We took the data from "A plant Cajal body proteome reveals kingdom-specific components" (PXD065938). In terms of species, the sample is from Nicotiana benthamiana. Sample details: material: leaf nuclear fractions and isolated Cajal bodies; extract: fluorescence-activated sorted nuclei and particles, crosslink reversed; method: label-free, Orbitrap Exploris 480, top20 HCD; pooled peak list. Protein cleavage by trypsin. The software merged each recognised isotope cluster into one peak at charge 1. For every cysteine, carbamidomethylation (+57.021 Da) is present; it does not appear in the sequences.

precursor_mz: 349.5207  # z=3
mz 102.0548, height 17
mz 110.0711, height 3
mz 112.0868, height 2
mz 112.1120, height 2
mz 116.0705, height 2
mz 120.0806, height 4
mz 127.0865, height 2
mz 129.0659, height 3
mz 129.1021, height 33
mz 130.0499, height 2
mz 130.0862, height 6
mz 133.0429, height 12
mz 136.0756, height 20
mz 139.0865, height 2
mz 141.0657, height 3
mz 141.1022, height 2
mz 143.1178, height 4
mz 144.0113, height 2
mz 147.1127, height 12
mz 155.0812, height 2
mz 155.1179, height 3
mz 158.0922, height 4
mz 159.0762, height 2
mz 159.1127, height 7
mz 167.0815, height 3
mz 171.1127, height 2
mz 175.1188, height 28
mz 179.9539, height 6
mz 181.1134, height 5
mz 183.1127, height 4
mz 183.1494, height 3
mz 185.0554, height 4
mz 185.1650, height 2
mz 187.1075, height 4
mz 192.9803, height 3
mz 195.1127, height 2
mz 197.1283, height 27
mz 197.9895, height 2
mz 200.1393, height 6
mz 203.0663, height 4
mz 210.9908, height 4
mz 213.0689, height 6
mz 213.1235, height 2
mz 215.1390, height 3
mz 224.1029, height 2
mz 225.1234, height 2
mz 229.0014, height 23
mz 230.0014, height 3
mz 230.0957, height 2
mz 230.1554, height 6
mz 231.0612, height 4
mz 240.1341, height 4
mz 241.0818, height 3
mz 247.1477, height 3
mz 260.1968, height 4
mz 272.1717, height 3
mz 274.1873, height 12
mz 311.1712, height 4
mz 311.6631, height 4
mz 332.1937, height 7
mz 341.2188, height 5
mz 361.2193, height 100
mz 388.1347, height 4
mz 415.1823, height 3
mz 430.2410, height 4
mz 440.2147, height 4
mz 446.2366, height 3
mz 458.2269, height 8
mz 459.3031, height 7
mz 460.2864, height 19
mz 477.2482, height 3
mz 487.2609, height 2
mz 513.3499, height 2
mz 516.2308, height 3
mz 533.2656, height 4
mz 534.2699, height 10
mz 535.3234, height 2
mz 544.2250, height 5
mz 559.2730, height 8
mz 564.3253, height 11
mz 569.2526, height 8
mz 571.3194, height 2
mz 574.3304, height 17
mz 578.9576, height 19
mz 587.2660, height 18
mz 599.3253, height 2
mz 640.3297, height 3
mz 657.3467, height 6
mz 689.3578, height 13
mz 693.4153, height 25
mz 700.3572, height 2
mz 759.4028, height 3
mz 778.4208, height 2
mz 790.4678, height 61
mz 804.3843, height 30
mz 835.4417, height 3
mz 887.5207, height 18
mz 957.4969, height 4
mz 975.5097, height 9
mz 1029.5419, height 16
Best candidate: AKEEEVSVR
Certainty: near certain
Next best: nothing close
Mods: none | Elemental formula: C43H75N13O17 | Monoisotopic mass: 1045.5404 Da | Precursor mass error: -0.1 ppm | Explained intensity: 33% | Bonds covered: 7 of 8 | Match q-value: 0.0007 | Measured neutral mass: 1045.540 Da | Residues the ladder does not order: none
Peak annotations:
immonium E 102.0548
immonium R-NH3 112.0868
y1-NH3 158.0922
y1 175.1188
y3(2+) 181.1134
b2-NH3 183.1127
b2 200.1393
y2 274.1873
b3-H2O 311.1712
y3 361.2193
int EEE 388.1347
b4-H2O 440.2147
b4 458.2269
y4 460.2864
int KEEE 516.2308
a5 559.2730
b5-H2O 569.2526
y5-H2O 571.3194
b5 587.2660
y6-H2O 700.3572
y8-H2O 957.4969
y8 975.5097